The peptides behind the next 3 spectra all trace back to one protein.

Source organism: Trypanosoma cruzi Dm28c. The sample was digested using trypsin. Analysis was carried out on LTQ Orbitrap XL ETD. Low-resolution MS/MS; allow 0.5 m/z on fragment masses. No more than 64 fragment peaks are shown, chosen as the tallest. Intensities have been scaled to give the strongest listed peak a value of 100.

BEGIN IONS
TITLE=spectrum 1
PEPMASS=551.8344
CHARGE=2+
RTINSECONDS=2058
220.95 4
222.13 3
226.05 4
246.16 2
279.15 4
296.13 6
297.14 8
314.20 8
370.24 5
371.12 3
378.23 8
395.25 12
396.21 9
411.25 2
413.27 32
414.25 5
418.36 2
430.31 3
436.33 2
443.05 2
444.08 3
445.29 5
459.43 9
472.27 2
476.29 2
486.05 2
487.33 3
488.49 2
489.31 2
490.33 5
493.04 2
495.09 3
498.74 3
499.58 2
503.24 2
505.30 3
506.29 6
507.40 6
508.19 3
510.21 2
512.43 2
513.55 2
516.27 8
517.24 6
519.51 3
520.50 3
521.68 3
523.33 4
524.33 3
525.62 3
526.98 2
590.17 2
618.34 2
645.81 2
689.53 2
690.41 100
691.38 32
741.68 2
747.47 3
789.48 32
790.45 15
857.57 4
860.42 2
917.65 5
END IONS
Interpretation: ANKVPYAIVK - 0.99
Fragment matches: y2 (246.16), b3-H2O (296.13), b3-NH3 (297.14), b3 (314.20), b4-H2O (395.25), b4 (413.27), b4 M+1 (414.25), y4 (430.31), y8++ (459.43), y9++ (516.27), y6 (690.41), y6 M+1 (691.38), y7 (789.48), y7 M+1 (790.45), b8 (857.57), y8 (917.65)

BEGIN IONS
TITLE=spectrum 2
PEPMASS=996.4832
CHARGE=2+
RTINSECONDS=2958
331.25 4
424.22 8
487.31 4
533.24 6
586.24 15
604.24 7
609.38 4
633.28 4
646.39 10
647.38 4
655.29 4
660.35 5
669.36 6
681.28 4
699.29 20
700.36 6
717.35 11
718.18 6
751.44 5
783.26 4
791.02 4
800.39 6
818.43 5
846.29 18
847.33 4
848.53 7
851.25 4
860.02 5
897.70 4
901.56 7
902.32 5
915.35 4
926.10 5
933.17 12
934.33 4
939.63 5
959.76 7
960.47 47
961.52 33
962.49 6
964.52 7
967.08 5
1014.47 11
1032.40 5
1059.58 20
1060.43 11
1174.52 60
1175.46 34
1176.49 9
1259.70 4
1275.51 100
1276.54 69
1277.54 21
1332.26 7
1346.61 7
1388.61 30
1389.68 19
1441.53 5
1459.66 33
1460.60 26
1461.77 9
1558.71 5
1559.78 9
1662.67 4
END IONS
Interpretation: TATC[Carbamidomethyl]VAITDVNAEDEAALK - 0.99
Fragment matches: y3 (331.25), b5 (533.24), b6-H2O (586.24), b6 (604.24), y6 (646.39), y6 M+1 (647.38), b7-H2O (699.29), b7-H2O M+1 (700.36), b7 (717.35), b7 M+1 (718.18), b8-H2O (800.39), b8 (818.43), y8 (846.29), y8 M+1 (847.33), y16++ (860.02), b9-H2O (915.35), b9 (933.17), b9 M+1 (934.33), y9 (960.47), y9 M+1 (961.52), b10-H2O (1014.47), b10 (1032.40), y10 (1059.58), y10 M+1 (1060.43), y11 (1174.52), y11 M+1 (1175.46), y12 (1275.51), y12 M+1 (1276.54), b13 (1346.61), y13 (1388.61), y13 M+1 (1389.68), y14 (1459.66), y14 M+1 (1460.60), y15 (1558.71)

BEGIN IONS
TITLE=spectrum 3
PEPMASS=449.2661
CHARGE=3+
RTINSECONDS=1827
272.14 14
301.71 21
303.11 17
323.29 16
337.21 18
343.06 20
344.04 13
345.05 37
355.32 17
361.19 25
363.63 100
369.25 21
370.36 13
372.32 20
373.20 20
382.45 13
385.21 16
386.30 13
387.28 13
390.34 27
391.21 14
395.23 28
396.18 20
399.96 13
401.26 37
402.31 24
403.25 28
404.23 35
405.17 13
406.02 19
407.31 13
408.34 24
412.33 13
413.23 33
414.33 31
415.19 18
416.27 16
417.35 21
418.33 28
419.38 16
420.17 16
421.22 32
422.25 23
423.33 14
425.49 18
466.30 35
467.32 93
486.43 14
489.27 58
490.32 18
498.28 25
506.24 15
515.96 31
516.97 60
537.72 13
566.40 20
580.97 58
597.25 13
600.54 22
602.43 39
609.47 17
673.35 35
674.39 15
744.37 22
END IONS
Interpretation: ANKVPYAIVKDK - 0.99
Fragment matches: y6++ or b6++ (337.21), y9+++ (345.05), b4-H2O (395.23), b4 (413.23), y8++ (467.32), y4 (489.27), y4 M+1 (490.32), y9++ (516.97), y10++ (580.97), b11++ (600.54), y5 (602.43), b6 or y6 (673.35), b7 (744.37)

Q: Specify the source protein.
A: 60S ribosomal protein L7a (TCDM_01690, V5DPU1).

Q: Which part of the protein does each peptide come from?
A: ANKVPYAIVK (217-226), ANKVPYAIVKDK (217-228), TATCVAITDVNAEDEAALK (239-257).

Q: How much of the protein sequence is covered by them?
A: They cover 31 of 307 residues (10%).